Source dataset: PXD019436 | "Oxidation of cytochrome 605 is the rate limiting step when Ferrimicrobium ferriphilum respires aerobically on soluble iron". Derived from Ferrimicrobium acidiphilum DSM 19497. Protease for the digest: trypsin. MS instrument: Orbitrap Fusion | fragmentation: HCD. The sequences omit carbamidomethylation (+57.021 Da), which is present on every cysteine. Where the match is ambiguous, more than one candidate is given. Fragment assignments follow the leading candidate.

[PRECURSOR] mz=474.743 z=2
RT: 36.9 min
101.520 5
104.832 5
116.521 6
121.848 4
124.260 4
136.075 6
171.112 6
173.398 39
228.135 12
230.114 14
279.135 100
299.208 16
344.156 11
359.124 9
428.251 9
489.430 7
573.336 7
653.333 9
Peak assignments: 279.135 is y2; 171.112 is b2; 228.135 is b3; 428.251 is b5; 653.333 is b7-NH3; 230.114 is int. TQ; 344.156 is int. TQN; 136.075 is Imm-Y
Hits: {"LGGVTQNPY": "firm, 99%"}
Modifications: none; Molecular formula: C42H65N11O14; Bonds covered: 4 of 8; Source protein: Periplasmic oligopeptide-binding protein (oppA, A0A0D8FXN5); Location: 606-614; Taxon: Ferrimicrobium acidiphilum; Precursor neutral mass: 947.471 Da; Stretches of unproven order: L1-G2, V4-T5, Q6-N7, P8-Y9